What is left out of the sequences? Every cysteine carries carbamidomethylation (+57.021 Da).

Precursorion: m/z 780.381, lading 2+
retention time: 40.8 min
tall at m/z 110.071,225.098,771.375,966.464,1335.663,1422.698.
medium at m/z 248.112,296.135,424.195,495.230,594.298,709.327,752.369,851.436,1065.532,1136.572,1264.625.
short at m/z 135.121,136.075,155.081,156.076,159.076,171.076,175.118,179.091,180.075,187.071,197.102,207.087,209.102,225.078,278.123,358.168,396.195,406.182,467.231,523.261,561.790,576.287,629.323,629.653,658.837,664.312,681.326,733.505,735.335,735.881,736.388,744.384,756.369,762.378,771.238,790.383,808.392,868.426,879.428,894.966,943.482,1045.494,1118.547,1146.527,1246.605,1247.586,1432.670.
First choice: HSAQAVDVASASNFR (0.99)
Share of listed intensity explained: 82%
Cleavages seen: 12 of 14
Stretches of unproven order: S12-F14
Peak assignments: immonium H at 110.07, int(SA) at 159.08, y1 at 175.12, a2 at 197.10, b2-H2O at 207.09, b2 at 225.10, b3-H2O at 278.12, b3 at 296.14, a4 at 396.20, b4-H2O at 406.18, b4 at 424.20, b5 at 495.23, y4 at 523.26, b6-H2O at 576.29, b6 at 594.30, y6-NH3 at 664.31, y6 at 681.33, b7 at 709.33, y7-NH3 at 735.34, y7 at 752.37, parent-H2O++ at 771.38, b8-H2O at 790.38, b8 at 808.39, y8 at 851.44, b9 at 879.43, b10 at 966.46, y10 at 1065.53, y11-H2O at 1118.55, y11 at 1136.57, y12-H2O at 1246.61, y12-NH3 at 1247.59, y12 at 1264.63, y13 at 1335.66, y14 at 1422.70

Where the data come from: The sample is from Homo sapiens. The sample: strain: HCA2-hTert; material: primary fibroblasts; genotype: ATG7 knockout; treatment: heavy SILAC labeling (13C6 Arg, 13C6 Lys); time: 2 days of labeling; medium: SILAC MEM with 15% dialyzed FBS; setting: confluent quiescent culture. The method of fragmentation was HCD.